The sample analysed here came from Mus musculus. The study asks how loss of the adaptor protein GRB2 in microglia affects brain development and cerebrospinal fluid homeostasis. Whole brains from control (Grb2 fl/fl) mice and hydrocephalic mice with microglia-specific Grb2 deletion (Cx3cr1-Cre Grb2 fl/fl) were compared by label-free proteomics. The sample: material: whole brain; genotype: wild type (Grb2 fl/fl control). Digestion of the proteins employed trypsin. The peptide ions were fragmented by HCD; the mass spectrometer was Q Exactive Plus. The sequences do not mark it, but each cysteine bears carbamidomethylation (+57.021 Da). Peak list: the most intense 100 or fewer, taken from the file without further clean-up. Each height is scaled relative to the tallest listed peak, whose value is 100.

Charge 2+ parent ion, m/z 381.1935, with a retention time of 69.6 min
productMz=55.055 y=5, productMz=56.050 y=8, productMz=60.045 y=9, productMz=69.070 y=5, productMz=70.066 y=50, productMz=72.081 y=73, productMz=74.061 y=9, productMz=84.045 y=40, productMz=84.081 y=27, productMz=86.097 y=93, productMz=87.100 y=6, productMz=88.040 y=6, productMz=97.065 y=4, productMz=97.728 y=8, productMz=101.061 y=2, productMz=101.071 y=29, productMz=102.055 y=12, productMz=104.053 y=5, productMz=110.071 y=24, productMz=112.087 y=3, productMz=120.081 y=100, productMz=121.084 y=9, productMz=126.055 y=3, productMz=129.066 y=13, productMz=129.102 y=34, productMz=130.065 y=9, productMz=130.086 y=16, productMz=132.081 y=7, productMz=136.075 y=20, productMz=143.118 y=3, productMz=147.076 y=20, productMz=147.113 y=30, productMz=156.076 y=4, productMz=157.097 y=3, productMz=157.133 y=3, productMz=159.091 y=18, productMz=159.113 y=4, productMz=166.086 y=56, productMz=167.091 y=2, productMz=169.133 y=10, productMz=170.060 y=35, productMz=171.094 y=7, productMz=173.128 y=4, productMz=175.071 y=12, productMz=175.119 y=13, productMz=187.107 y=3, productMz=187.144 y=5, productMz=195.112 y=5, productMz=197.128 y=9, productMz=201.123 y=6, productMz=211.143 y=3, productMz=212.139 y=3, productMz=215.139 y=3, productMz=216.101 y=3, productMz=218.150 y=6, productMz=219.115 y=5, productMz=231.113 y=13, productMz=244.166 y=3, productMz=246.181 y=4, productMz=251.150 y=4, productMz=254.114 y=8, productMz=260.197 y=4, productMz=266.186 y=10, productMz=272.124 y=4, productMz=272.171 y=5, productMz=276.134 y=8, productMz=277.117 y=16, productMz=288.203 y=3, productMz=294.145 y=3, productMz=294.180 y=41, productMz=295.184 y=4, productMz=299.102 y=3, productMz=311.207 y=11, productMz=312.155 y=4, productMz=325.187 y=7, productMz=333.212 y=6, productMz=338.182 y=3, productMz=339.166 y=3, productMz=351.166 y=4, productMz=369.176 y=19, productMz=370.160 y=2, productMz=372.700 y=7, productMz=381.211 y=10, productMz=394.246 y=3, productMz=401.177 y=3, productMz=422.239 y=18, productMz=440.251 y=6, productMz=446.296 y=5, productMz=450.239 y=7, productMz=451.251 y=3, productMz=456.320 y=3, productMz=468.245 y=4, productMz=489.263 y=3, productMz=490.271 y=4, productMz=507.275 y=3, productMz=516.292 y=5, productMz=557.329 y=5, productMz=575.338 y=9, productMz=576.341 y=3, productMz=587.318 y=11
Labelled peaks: 60.045 = a1 | 70.066 = immonium P | 72.081 = immonium V | 84.045 = immonium Q-NH3 | 101.071 = immonium Q | 120.081 = immonium F | 121.084 = immonium F isotope | 147.076 = a2 | 166.086 = y1 | 167.091 = y1 isotope | 175.071 = b2 | 254.114 = b3-H2O | 272.124 = b3 | 276.134 = y2-H2O | 277.117 = y2-NH3 | 294.145 = y2 | 294.180 = int(PPV) | 295.184 = int(PPV) isotope | 325.187 = int(PVQ) | 351.166 = b4-H2O | 369.176 = b4 | 381.211 = int(SPPV) | 422.239 = int(PPVQ) | 440.251 = a5 | 450.239 = b5-H2O | 468.245 = b5 | 490.271 = y4 | 587.318 = y5
Likeliest peptide: SSPPVQF [highly likely]
Modified residues: none
Molecular formula: C35H52N8O11
Calculated mass: 760.3756 Da
Precursor error: -4.1 ppm
Intensity explained: 48%
Protein match: AP-2 complex subunit alpha-1 (Ap2a1, P17426)
Protein positions: 517-523
Taxon: Mus musculus
Cleavage: one end was not made by the enzyme
Residues the ladder does not order: none